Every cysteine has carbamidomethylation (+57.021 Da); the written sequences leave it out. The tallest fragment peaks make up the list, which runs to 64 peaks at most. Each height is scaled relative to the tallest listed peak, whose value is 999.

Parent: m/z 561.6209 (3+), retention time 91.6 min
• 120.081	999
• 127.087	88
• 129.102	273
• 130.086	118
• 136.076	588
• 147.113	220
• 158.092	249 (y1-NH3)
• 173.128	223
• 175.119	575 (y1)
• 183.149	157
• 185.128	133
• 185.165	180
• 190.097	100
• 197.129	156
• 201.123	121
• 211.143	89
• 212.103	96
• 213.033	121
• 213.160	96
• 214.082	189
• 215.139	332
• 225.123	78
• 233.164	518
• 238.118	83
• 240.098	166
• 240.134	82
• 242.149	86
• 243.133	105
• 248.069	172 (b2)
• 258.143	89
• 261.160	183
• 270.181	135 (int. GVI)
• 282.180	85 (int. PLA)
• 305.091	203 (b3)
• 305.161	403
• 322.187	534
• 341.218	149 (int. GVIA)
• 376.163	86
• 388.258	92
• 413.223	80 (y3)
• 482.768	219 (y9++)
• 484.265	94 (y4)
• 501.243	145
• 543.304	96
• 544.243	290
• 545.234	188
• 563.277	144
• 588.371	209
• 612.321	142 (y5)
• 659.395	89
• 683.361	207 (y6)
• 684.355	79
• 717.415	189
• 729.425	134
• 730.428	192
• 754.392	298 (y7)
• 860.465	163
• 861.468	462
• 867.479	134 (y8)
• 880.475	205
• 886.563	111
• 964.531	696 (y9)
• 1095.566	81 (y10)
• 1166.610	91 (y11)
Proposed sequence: SCGVIAMPLAAQATHR 99%
Modified residues: only the fixed ones
Chemical formula: C70H119N23O21S2
Theoretical neutral mass: 1681.8392 Da
Precursor mass error: +1.0 ppm
Explained intensity: 28%
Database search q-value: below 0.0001
From protein: Trafficking protein particle complex subunit 10 (Trappc10, Q3TLI0)
Protein positions: 1128-1143
Species: Mus musculus
Precursor neutral mass: 1681.841 Da
Order not fixed by the main ion series: S1-C2, V4-I5, T14-H15

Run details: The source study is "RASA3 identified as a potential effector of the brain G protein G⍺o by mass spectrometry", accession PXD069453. The sample under study is from Mus musculus. Sample conditions: material: whole brain lysate immunoprecipitate; treatment: control IgG IP; extract: gel plug in-gel tryptic digest. The protease used was trypsin. The experiment used Q Exactive Plus as its mass spectrometer.